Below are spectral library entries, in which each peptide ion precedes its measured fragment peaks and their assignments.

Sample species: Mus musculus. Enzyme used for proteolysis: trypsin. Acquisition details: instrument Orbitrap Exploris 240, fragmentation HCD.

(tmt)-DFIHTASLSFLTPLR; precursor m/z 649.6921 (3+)
110.070 (I=1000) immonium H
120.079 (I=167) immonium F
136.074 (I=29)
175.116 (I=142) y1
181.019 (I=25)
193.105 (I=24)
195.085 (I=26)
207.110 (I=34) int SF-CO
211.141 (I=35) int PL
228.098 (I=35)
228.108 (I=85)
230.167 (I=97) intact tag
235.104 (I=32) int SF
239.110 (I=26) int HT
242.110 (I=40) int TAS-H2O
260.120 (I=37) int TAS
271.172 (I=52) y2-NH3
273.209 (I=27)
345.191 (I=127) b1
357.705 (I=63)
362.332 (I=24)
368.223 (I=152) y3-NH3
371.702 (I=143) b4^2
376.270 (I=80)
380.706 (I=30)
385.250 (I=56) y3
399.224 (I=102)
400.213 (I=80)
413.220 (I=226) b5-H2O^2
422.225 (I=167) b5^2
434.741 (I=105)
441.196 (I=24)
448.737 (I=54) b6-H2O^2
451.261 (I=29)
457.742 (I=38) b6^2
464.264 (I=90) a2
469.269 (I=51) y4-NH3
483.248 (I=83)
486.295 (I=69) y4
492.257 (I=569) b2
501.257 (I=29) b7^2
520.321 (I=51)
548.555 (I=24)
548.756 (I=26)
549.294 (I=35)
577.345 (I=185) a3
583.305 (I=45)
592.309 (I=67) b9-H2O^2
599.378 (I=122) y5
605.340 (I=942) b3
714.404 (I=37) a4
716.377 (I=70)
742.393 (I=67) b4
746.443 (I=122) y6
775.389 (I=27)
833.473 (I=214) y7
866.891 (I=34)
946.558 (I=76) y8
1015.584 (I=27) y9-H2O
1033.585 (I=165) y9
1104.622 (I=112) y10
1205.669 (I=48) y11
1206.672 (I=62) y11 13C
1239.464 (I=28)
Reliability: 0.99

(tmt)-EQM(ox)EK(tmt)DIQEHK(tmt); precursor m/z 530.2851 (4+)
110.070 (I=416) immonium H
156.075 (I=37)
201.120 (I=44)
221.100 (I=47)
230.139 (I=28)
230.166 (I=353) intact tag
249.094 (I=31) int EH-H2O
257.167 (I=230) y2^2
267.105 (I=32) int EH
274.183 (I=45)
312.682 (I=73) y3-H2O^2
330.266 (I=36)
331.213 (I=40) a1
359.208 (I=92) b1
376.234 (I=42)
376.270 (I=542) y1
376.712 (I=34) y4-H2O^2
377.202 (I=68) y4-NH3^2
391.211 (I=94)
424.739 (I=33)
442.257 (I=59) y5^2
459.270 (I=57) a2
473.285 (I=75) int K(tmt)D
487.264 (I=182) b2
493.025 (I=31)
494.926 (I=40)
510.031 (I=30)
513.327 (I=440) y2
514.034 (I=32)
514.285 (I=129) parent-CH4SO^4
514.535 (I=95) parent-CH4SO^4 13C
543.790 (I=30)
550.322 (I=61)
560.800 (I=40) b5^2
570.300 (I=57) b3-CH4SO
585.813 (I=77)
586.313 (I=1000)
602.326 (I=86) int EK(tmt)D
605.297 (I=33)
609.304 (I=28) b6-H2O^2
618.312 (I=316) b6^2
624.357 (I=90) y3-H2O
628.858 (I=39)
632.672 (I=30)
633.672 (I=36)
634.005 (I=62)
642.368 (I=256) y3
642.854 (I=129)
645.332 (I=30)
651.367 (I=35)
674.852 (I=52) b7^2
685.359 (I=35)
692.884 (I=57)
699.340 (I=50) b4-CH4SO
706.882 (I=176)
738.880 (I=37) b8^2
752.410 (I=31) y4-H2O
753.397 (I=100) y4-NH3
757.404 (I=64)
770.423 (I=87) y4
771.400 (I=100)
1013.498 (I=41)
1016.501 (I=51)
1017.501 (I=63)
Reliability: 0.99

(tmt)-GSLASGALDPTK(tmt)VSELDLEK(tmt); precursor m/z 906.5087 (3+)
111.283 (I=39)
173.147 (I=30)
175.153 (I=41)
228.103 (I=31)
230.166 (I=465) intact tag
287.187 (I=46) b1
346.223 (I=45) a2
374.218 (I=109) b2
376.270 (I=182) y1
459.306 (I=98) a3
487.300 (I=203) b3
505.310 (I=87) y2
530.341 (I=56) a4
556.357 (I=83) int PTK(tmt)
558.335 (I=190) b4
618.393 (I=318) y3
645.367 (I=155) b5
655.423 (I=47) int PTK(tmt)V
702.385 (I=128) b6
733.418 (I=121) y4
742.453 (I=37) int PTK(tmt)VS
745.424 (I=71) a7
759.950 (I=35) y9^2
764.943 (I=59)
773.423 (I=246) b7
778.943 (I=98) b12^2
810.972 (I=28)
828.478 (I=104) b13^2
846.499 (I=127) y5
849.991 (I=80) y11-H2O^2
858.501 (I=70)
858.997 (I=1000) y11^2
871.493 (I=50) int PTK(tmt)VSE
886.503 (I=135) b8
900.504 (I=31) parent-H2O^3
916.508 (I=26) y12^2
922.514 (I=32)
929.545 (I=37)
936.514 (I=73) b15^2
975.536 (I=45) y6
983.515 (I=26) b9-H2O
993.050 (I=26) b16^2
1000.526 (I=37)
1001.529 (I=991) b9
1037.078 (I=55) y15^2
1044.556 (I=27) y7-H2O
1050.567 (I=146) b17^2
1062.569 (I=240) y7
1080.596 (I=32) y16^2
1099.601 (I=151)
1107.103 (I=30) b18^2
1116.113 (I=31) y17^2
1161.637 (I=93) y8
1216.658 (I=32)
1244.677 (I=35)
1272.185 (I=31)
1280.195 (I=83)
1280.699 (I=150)
1341.725 (I=49)
1541.848 (I=36)
1558.858 (I=104)
1559.863 (I=110)
1562.870 (I=101)
1716.978 (I=35) y11
Reliability: 0.99